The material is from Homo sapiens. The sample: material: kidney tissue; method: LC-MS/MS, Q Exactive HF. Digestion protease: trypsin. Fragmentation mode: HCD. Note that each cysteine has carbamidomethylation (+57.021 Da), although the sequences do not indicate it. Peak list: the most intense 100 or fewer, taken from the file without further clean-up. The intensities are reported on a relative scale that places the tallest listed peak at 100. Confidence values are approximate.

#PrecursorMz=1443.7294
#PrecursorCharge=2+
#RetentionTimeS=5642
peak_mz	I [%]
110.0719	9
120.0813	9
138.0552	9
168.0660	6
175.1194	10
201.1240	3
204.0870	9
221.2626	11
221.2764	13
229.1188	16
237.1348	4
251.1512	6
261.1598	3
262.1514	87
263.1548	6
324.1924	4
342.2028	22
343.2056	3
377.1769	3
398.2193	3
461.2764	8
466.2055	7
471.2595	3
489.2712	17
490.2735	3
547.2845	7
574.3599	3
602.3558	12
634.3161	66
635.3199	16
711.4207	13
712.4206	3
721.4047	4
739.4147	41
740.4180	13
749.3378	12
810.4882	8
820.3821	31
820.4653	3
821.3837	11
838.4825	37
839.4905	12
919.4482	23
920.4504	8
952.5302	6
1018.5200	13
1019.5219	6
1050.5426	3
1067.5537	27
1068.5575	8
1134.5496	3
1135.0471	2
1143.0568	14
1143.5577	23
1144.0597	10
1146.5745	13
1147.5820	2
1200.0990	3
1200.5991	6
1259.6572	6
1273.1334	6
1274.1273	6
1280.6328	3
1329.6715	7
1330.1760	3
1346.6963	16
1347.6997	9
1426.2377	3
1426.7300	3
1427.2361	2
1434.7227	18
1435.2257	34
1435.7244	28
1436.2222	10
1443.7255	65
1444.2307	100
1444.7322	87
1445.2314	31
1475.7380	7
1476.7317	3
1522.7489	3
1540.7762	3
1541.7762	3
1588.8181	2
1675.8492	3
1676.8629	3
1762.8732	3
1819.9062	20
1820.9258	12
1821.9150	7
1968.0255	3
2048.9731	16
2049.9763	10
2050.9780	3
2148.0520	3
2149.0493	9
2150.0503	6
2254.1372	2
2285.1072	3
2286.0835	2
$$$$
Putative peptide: EVLFLHVNDGSSLESLQVVADSGLDSR - very high, 99%
Formula: C124H200N34O45
Monoisotopic mass: 2885.4407 Da
Precursor error: +1.2 ppm
Bonds covered: 24 of 26
Protein match: Asparaginyl-tRNA synthetase (NARS2, Q96I59)
Position in protein: 58-84
Observed mass: 2885.444 Da
Peaks accounted for: imm(H) at 110.0719 | imm(F) at 120.0813 | y1 at 175.1194 | a2 at 201.1240 | b2 at 229.1188 | HV internal at 237.1348 | LH internal at 251.1512 | LF internal at 261.1598 | y2 at 262.1514 | y2 isotope at 263.1548 | b3-H2O at 324.1924 | b3 at 342.2028 | b3 isotope at 343.2056 | y3 at 377.1769 | FLH internal at 398.2193 | a4 at 461.2764 | HVND internal at 466.2055 | b4-H2O at 471.2595 | b4 at 489.2712 | b4 isotope at 490.2735 | y5 at 547.2845 | a5 at 574.3599 | b5 at 602.3558 | y6 at 634.3161 | y6 isotope at 635.3199 | a6 at 711.4207 | a6 isotope at 712.4206 | b6-H2O at 721.4047 | b6 at 739.4147 | b6 isotope at 740.4180 | y7 at 749.3378 | a7 at 810.4882 | y8 at 820.3821 | b7-H2O at 820.4653 | y8 isotope at 821.3837 | b7 at 838.4825 | b7 isotope at 839.4905 | y9 at 919.4482 | y9 isotope at 920.4504 | b8 at 952.5302 | y10 at 1018.5200 | y10 isotope at 1019.5219 | b9 at 1067.5537 | b9 isotope at 1068.5575 | y22-NH3++ at 1134.5496 | y22-NH3++ isotope at 1135.0471 | y22++ at 1143.0568 | y22++ isotope at 1143.5577 | y22++ 2nd isotope at 1144.0597 | y11 at 1146.5745 | y11 isotope at 1147.5820 | y12 at 1259.6572 | y24++ at 1273.1334 | b12-H2O at 1280.6328 | y25++ at 1329.6715 | y25++ isotope at 1330.1760 | y13 at 1346.6963 | y13 isotope at 1347.6997 | p-H2O++ at 1434.7227 | p-H2O++ isotope at 1435.2257 | p-H2O++ 2nd isotope at 1435.7244 | p-H2O++ 3rd isotope at 1436.2222 | p++ at 1443.7255 | p++ isotope at 1444.2307 | p++ 2nd isotope at 1444.7322 | p++ 3rd isotope at 1445.2314 | y14 at 1475.7380 | y14 isotope at 1476.7317 | b14-H2O at 1522.7489 | b14 at 1540.7762 | b14 isotope at 1541.7762 | y15 at 1588.8181 | y16 at 1675.8492 | y16 isotope at 1676.8629 | y17 at 1762.8732 | y18 at 1819.9062 | b18 at 1968.0255 | y20 at 2048.9731 | y20 isotope at 2049.9763 | y20 2nd isotope at 2050.9780 | y21 at 2148.0520 | y22 at 2285.1072